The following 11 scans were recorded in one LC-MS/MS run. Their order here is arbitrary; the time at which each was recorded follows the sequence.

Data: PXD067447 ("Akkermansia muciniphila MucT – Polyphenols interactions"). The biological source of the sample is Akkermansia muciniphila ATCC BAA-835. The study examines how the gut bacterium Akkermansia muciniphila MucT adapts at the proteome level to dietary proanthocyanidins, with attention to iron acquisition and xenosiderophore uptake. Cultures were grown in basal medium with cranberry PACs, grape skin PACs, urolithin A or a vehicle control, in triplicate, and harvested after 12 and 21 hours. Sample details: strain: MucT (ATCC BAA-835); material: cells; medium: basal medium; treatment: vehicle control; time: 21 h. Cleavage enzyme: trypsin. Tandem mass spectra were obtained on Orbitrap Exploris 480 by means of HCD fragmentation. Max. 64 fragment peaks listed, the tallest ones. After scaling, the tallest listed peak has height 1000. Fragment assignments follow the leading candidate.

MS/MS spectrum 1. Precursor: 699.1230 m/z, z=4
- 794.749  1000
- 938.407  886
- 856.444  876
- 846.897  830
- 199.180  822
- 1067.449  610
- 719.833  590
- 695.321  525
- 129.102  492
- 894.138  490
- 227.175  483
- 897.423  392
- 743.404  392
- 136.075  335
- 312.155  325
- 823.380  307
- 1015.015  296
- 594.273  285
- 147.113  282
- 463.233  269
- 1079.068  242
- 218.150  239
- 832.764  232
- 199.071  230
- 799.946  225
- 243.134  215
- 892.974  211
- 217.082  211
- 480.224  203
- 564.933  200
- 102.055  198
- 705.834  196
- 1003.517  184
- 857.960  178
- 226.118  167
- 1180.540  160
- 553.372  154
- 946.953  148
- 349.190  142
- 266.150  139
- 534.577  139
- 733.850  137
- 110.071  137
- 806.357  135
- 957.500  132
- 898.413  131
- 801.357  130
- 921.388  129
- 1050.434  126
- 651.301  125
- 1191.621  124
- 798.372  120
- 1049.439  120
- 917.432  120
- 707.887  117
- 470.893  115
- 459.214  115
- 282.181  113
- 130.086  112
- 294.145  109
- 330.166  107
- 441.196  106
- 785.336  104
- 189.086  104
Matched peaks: y1+ +K = 147.113 | y11++ = 707.887 | y12++ +A = 743.404 | y13++ +I = 799.946 | y15++ +AD = 892.974 | y16++ +E = 957.500 | y17++ +D = 1015.015 | y18++ +K = 1079.068 | y20++ +PQ = 1191.621 | y20+++ = 794.749 | y21+++ +N = 832.764 | y22+++ +A = 856.444 | y23+++ +L = 894.138 | b2+ +IL = 227.175 | y1-H2O+ = 129.102 | y1-NH3+ = 130.086 | a2+ = 199.180 | imm(E) = 102.055
Call: ILANPQKDEADIAQQRENIEELKK
Probability correct: 99%
Probably mixed in: ESLEDQTMNMAK, charge 2, m/z 698.81; its peaks: b2+ = 217.082 | y2+ = 218.150 | b3+ = 330.166 | y3+ = 349.190 | y4+ = 463.233 | y5+ = 594.273 | y6+ = 695.321 | y7+ = 823.380 | y8+ = 938.407 | y9+ = 1067.449 | y10+ = 1180.540
Elution time: 23.6 minutes

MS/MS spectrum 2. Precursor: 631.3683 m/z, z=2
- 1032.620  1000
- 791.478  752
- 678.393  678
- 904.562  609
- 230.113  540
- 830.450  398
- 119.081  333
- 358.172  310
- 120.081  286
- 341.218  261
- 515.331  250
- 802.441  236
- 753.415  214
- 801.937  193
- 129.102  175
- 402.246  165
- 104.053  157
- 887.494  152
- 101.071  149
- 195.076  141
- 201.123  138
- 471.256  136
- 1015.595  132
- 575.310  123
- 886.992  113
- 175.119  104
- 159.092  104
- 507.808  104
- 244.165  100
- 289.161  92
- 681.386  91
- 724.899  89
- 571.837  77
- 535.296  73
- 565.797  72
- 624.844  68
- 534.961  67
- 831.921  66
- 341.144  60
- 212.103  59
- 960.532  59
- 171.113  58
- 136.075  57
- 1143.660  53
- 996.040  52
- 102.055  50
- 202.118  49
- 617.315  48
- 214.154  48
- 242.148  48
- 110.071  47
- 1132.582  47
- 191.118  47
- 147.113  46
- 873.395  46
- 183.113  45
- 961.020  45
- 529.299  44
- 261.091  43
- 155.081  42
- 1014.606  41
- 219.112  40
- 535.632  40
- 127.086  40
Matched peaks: y1+ +R = 175.119 | y2+ +N = 289.161 | y3+ +L = 402.246 | y4+ +L = 515.331 | y5+ +Y = 678.393 | y6+ +L = 791.478 | y7+ +L = 904.562 | y8+ +Q = 1032.620 | b2+ +TQ = 230.113 | b3+ +Q = 358.172 | b4+ +L = 471.256 | y8-NH3+ = 1015.595 | y9-NH3+ = 1143.660 | b2-H2O+ = 212.103 | b3-NH3+ = 341.144 | a2+ = 202.118 | QL-CO internal = 214.154 | QL internal = 242.148 | LLN internal = 341.218 | imm(Q) = 101.071 | imm(Y) = 136.075
Call: TQQLLYLLNR
Probability correct: 99%
Elution time: 35.3 minutes

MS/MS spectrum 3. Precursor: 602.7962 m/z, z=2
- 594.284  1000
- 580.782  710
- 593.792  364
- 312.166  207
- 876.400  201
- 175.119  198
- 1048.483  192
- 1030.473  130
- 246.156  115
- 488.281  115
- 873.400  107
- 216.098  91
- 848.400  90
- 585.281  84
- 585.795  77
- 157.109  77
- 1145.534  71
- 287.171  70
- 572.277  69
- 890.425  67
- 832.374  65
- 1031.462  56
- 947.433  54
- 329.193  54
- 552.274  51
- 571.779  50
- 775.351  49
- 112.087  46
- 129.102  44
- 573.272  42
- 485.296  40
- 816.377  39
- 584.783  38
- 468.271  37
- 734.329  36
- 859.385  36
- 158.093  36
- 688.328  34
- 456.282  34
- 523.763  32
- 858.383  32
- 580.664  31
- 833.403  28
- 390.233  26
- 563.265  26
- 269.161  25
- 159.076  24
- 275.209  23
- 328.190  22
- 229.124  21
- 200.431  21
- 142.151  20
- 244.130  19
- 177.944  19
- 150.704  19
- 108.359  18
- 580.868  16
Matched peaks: y1+ +R = 175.119 | y3+ +PG = 329.193 | y8+ = 734.329 | y9+ +V = 833.403 | y10+ +G = 890.425 | y11+ +G = 947.433 | y12+ +T = 1048.483 | b8+ = 688.328 | b9+ +S = 775.351 | b10+ +T = 876.400 | b12+ +PG = 1030.473 | y1-H2O+ = 157.109 | y1-NH3+ = 158.093 | y3-NH3+ = 312.166 | y9-NH3+ = 816.377 | y12-NH3+ = 1031.462 | b10-H2O+ = 858.383 | a10+ = 848.400 | parent-H2O++ = 593.792 | parent-NH3++ = 594.284 | TG internal = 159.076 | TGG internal = 216.098 | imm(R-NH3) = 112.087
Call: RTGGVGGCSTPGR
Probability correct: 99%
Elution time: 8.0 minutes

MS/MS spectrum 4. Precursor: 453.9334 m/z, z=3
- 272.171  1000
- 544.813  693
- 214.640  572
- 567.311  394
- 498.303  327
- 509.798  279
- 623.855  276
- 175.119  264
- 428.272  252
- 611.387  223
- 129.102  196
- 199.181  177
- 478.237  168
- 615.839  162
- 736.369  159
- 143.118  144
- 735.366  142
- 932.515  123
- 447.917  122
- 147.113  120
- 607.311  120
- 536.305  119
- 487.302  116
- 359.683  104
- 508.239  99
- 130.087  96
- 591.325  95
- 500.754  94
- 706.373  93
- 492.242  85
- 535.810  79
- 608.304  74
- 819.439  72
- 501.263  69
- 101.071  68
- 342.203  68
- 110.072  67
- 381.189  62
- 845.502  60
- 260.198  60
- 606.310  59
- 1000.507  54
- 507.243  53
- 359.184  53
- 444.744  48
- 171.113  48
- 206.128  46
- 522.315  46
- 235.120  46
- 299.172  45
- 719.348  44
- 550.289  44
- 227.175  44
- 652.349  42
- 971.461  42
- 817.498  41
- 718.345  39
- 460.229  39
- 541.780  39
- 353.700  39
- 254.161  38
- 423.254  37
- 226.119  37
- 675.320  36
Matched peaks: y1+ +R = 175.119 | y3+ +PR = 428.272 | y3++ = 214.640 | y8++ = 509.798 | y9++ +D = 567.311 | y10++ +L = 623.855 | b2+ +IL = 227.175 | b3+ +D = 342.203 | b7+ = 817.498 | b8+ +D = 932.515 | y3-NH3++ = 206.128 | y7-NH3++ = 444.744 | a2+ = 199.181 | HKD internal = 381.189 | PHKD internal = 478.237 | imm(H) = 110.072
Call: ILDLPHKDPRR
Probability correct: 99%
Elution time: 13.3 minutes

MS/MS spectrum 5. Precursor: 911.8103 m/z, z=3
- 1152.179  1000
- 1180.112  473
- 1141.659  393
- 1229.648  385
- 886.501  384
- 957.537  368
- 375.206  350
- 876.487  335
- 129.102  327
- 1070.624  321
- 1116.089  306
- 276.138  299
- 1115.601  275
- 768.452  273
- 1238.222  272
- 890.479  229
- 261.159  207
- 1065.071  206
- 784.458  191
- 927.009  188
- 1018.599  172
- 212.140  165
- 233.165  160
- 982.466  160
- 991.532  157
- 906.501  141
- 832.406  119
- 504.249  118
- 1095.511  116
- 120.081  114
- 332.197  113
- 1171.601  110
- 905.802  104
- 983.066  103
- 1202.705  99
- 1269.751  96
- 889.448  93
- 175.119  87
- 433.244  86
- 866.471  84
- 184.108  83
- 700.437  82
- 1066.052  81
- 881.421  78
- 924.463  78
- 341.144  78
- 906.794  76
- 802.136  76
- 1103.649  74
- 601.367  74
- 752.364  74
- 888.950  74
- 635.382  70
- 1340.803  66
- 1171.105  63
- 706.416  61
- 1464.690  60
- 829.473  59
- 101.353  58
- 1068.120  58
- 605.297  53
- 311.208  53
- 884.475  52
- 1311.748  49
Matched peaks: y1+ +R = 175.119 | y5+ = 601.367 | y6+ +V = 700.437 | y7+ +E = 829.473 | y8+ +G = 886.501 | y9+ +A = 957.537 | y10+ +L = 1070.624 | y11+ +A = 1141.659 | y12+ +K = 1269.751 | y12++ = 635.382 | y13+ +A = 1340.803 | y14++ +A = 706.416 | y17++ +PQD = 876.487 | y18++ +T = 927.009 | y19++ +E = 991.532 | y20++ +F = 1065.071 | y21++ +T = 1115.601 | y22++ +E = 1180.112 | y23++ +V = 1229.648 | b2+ +M(+15.99)K = 276.138 | b3+ +V = 375.206 | b4+ +E = 504.249 | b5+ +T = 605.297 | b6+ +F = 752.364 | b7+ +E = 881.421 | b8+ +T = 982.466 | b13+ = 1464.690 | b15++ +KA = 832.406 | b16++ +L = 888.950 | b17++ +A = 924.463 | y22-H2O++ = 1171.105 | y22-NH3++ = 1171.601 | b2-CH4SO+ = 212.140 | b3-CH4SO+ = 311.208 | parent-CH4SO+++ = 890.479 | parent-H2O+++ = 905.802 | PQD internal = 341.144 | imm(F) = 120.081 | b16++ isotope = 889.448
Call: M(+15.99)KVETFETPQDAAKALAGEVAELIR
Probability correct: 99%
Elution time: 51.7 minutes

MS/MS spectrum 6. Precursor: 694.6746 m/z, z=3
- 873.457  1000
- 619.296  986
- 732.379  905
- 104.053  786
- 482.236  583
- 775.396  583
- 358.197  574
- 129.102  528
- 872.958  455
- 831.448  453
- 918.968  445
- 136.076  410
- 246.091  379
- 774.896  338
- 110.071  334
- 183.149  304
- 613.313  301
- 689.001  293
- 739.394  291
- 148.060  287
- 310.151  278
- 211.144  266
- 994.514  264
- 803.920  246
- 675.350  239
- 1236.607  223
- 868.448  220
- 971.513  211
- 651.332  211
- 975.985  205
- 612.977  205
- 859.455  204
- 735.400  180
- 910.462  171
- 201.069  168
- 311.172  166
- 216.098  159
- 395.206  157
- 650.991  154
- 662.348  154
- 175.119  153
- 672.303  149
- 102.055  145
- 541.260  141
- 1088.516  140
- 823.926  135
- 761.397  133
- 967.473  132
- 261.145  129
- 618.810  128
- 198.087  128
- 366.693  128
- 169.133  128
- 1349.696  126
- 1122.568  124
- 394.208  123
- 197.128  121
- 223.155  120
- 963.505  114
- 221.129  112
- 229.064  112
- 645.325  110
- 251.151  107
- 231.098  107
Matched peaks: y1+ +R = 175.119 | y3+ +YG = 395.206 | y4+ +S = 482.236 | y5+ +H = 619.296 | y5++ = 310.151 | y6+ +L = 732.379 | y6++ = 366.693 | y7+ +V = 831.448 | y8+ +Y = 994.514 | y9+ +Q = 1122.568 | y10+ +N = 1236.607 | y10++ = 618.810 | y11+ +L = 1349.696 | y11++ = 675.350 | y12++ +K = 739.394 | y13++ +E = 803.920 | y14++ +E = 868.448 | y15++ +T = 918.968 | y15+++ = 612.977 | y16++ +N = 975.985 | y16+++ = 650.991 | b2+ +MN = 246.091 | y16-NH3++ = 967.473 | b2-NH3+ = 229.064 | parent-NH3+++ = 689.001 | NT-H2O internal = 198.087 | NT internal = 216.098 | LH-CO internal = 223.155 | TE internal = 231.098 | LH internal = 251.151 | imm(E) = 102.055 | imm(M) = 104.053 | imm(H) = 110.071 | imm(Y) = 136.076 | y15+++ isotope = 613.313
Call: MNTEEKLNQYVLHSYGR
Probability correct: 99%
Elution time: 27.0 minutes

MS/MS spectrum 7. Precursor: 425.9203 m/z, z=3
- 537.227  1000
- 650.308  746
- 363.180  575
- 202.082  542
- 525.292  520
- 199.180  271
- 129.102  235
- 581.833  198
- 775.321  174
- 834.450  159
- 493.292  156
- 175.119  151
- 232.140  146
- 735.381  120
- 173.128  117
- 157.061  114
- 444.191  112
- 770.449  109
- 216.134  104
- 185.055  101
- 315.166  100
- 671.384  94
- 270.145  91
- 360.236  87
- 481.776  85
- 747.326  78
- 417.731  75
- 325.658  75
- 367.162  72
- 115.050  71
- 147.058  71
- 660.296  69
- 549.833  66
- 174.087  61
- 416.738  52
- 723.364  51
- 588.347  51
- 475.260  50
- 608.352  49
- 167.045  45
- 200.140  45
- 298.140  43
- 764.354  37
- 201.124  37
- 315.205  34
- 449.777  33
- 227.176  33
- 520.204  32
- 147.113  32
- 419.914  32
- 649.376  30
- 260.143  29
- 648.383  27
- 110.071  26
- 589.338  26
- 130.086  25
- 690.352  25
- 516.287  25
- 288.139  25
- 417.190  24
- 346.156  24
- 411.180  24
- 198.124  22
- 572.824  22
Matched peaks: y1+ +R = 175.119 | y3+ +GK = 360.236 | y4+ +D = 475.260 | y5+ +L = 588.347 | y6+ +M(+15.99) = 735.381 | y7+ +V = 834.450 | y7++ = 417.731 | y8++ +K = 481.776 | y9++ +S = 525.292 | y10++ +I = 581.833 | b2+ +LI = 227.176 | y7-CH4SO+ = 770.449 | y8-CH4SO++ = 449.777 | y9-CH4SO++ = 493.292 | y9-H2O++ = 516.287 | y10-CH4SO++ = 549.833 | y10-H2O++ = 572.824 | b6-NH3+ = 671.384 | a2+ = 199.180 | parent-H2O+++ = 419.914 | SKV internal = 315.205
Call: LISKVM(+15.99)LDGKR
Probability correct: 98%
Elution time: 11.8 minutes

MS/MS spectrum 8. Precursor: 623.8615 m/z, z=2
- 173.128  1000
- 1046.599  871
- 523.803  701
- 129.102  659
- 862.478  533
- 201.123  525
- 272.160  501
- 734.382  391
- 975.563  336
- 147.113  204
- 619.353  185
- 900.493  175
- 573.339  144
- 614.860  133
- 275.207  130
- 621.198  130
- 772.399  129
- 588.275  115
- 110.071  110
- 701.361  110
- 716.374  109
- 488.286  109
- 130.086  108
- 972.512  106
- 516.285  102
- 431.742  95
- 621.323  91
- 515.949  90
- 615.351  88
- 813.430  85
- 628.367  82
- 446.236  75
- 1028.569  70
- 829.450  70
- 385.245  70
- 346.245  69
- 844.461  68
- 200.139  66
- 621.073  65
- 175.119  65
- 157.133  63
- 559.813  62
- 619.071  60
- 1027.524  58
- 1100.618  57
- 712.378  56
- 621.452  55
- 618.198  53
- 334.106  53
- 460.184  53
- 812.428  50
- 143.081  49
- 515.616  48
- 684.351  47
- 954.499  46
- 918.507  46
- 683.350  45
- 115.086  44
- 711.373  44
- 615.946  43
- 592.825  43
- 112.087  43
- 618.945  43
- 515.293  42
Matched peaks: y1+ +K = 147.113 | y2+ +K = 275.207 | y3+ +A = 346.245 | y5+ +SW = 619.353 | y6+ +D = 734.382 | y7+ +K = 862.478 | y7++ = 431.742 | y8+ +L = 975.563 | y8++ = 488.286 | y9+ +A = 1046.599 | y9++ = 523.803 | y10++ +V = 573.339 | b2+ +TV = 201.123 | b3+ +A = 272.160 | b4+ +L = 385.245 | b6+ +KD = 628.367 | b9+ +SWA = 972.512 | b10+ +K = 1100.618 | y1-H2O+ = 129.102 | y1-NH3+ = 130.086 | y4-NH3+ = 515.293 | y6-H2O+ = 716.374 | y7-H2O+ = 844.461 | b9-H2O+ = 954.499 | a2+ = 173.128 | parent-H2O++ = 614.860 | parent-NH3++ = 615.351 | AK internal = 200.139 | DSWA internal = 460.184
Call: TVALKDSWAKK
Probability correct: 99%
Elution time: 13.3 minutes

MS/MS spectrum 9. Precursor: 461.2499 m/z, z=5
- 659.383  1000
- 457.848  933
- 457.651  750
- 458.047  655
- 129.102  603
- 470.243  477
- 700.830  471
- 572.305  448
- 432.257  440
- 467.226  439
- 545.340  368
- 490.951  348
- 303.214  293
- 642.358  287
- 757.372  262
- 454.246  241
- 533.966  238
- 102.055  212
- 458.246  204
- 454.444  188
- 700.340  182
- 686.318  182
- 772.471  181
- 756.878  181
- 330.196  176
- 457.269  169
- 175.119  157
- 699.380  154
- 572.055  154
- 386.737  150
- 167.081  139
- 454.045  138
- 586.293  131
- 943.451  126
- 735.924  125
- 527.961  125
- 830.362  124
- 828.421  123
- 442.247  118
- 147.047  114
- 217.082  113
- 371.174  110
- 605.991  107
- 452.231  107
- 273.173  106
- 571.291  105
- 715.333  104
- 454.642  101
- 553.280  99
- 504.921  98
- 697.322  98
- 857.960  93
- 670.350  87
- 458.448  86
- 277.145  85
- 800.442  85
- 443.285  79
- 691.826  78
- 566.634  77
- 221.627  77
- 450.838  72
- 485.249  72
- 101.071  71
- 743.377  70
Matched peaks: y1+ +R = 175.119 | y2+ +K = 303.214 | y3+ +E = 432.257 | y4+ +L = 545.340 | y4++ = 273.173 | y5+ +N = 659.383 | y5++ = 330.196 | y6+ +I = 772.471 | y6++ = 386.737 | y11+++ = 457.269 | y12++ +T = 735.924 | y12+++ = 490.951 | y13++ +E = 800.442 | y13+++ = 533.966 | y14++ +D = 857.960 | y14+++ = 572.305 | y15+++ +T = 605.991 | b8++ = 467.226 | y5-NH3+ = 642.358 | b3-NH3+ = 371.174 | b4-NH3+ = 470.243 | b5-NH3+ = 571.291 | b6-NH3+ = 686.318 | b10-NH3++ = 586.293 | b12-H2O++ = 700.340 | b12-NH3++ = 700.830 | b13-H2O++ = 756.878 | b13-NH3++ = 757.372 | a1+ = 101.071 | parent-H2O^5 = 457.651 | parent-NH3^5 = 457.848 | TD internal = 217.082 | VRND internal = 485.249 | imm(E) = 102.055 | parent-NH3^5 isotope = 458.047 | parent-NH3^5 2nd isotope = 458.246 | parent-NH3^5 3rd isotope = 458.448
Call: QMKVTDETVRNDLINLEKR
Probability correct: 99%
Elution time: 27.9 minutes

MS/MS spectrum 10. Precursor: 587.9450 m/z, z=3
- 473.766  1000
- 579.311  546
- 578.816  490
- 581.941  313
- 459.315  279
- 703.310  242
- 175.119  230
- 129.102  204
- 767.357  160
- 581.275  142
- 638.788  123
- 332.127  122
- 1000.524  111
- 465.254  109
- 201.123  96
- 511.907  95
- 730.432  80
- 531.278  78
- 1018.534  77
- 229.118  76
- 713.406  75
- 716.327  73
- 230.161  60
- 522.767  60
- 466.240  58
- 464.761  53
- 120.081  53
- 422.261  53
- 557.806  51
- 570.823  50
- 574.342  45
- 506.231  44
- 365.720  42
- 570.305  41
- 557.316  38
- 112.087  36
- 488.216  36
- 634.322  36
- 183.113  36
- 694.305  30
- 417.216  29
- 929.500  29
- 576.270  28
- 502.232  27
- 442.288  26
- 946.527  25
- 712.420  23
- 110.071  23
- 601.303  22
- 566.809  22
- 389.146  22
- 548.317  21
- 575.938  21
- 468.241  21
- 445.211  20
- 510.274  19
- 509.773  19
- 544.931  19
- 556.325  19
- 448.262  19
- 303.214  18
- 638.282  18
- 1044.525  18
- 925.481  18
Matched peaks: y1+ +R = 175.119 | y4+ +SGF = 466.240 | y6+ +GD = 638.282 | y11++ = 638.788 | y12++ +E = 703.310 | y13++ +K = 767.357 | y13+++ = 511.907 | y14+++ +V = 544.931 | b2+ +EV = 229.118 | y12-H2O++ = 694.305 | b4-H2O+ = 468.241 | a2+ = 201.123 | parent-H2O+++ = 581.941 | imm(R-NH3) = 112.087 | imm(F) = 120.081
Call: EVKEDGYFRGDSGFR
Probability correct: 95%
Elution time: 19.6 minutes

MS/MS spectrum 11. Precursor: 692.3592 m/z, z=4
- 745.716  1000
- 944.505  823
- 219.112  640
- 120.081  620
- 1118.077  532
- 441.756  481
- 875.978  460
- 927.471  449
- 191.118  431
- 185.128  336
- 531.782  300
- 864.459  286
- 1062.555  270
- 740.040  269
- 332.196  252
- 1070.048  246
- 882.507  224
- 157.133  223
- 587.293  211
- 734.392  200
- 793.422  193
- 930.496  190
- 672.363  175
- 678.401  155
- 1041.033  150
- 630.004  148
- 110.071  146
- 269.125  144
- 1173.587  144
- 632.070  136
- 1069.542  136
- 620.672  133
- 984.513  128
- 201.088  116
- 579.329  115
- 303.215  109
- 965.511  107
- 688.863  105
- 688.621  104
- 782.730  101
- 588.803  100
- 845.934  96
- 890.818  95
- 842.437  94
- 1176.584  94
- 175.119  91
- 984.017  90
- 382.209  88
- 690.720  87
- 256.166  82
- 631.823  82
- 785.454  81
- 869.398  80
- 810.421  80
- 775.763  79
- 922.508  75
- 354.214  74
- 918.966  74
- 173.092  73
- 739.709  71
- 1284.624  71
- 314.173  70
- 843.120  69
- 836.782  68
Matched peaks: y1+ +R = 175.119 | y2+ +K = 303.215 | y4+ +FE = 579.329 | y5+ +V = 678.401 | y6+ +D = 793.422 | y7+ +A = 864.459 | y8+ +T = 965.511 | y9+ +P = 1062.555 | y9++ = 531.782 | y10++ +N = 588.803 | y14++ = 845.934 | y15++ +Y = 927.471 | y16++ +I = 984.017 | y17++ +N = 1041.033 | y18++ +G = 1069.542 | y19++ +P = 1118.077 | y19+++ = 745.716 | b2+ +FA = 219.112 | b3+ +L = 332.196 | y15-NH3++ = 918.966 | y20-H2O++ = 1173.587 | a2+ = 191.118 | AL-CO internal = 157.133 | TA internal = 173.092 | AL internal = 185.128 | AE internal = 201.088 | ALA internal = 256.166 | PGN internal = 269.125 | LAE internal = 314.173 | PGNI internal = 382.209 | imm(F) = 120.081 | y16++ isotope = 984.513 | y18++ isotope = 1070.048
Call: FALAEPGNIYNRLMNPTADVFEKR
Probability correct: 99%
Elution time: 38.7 minutes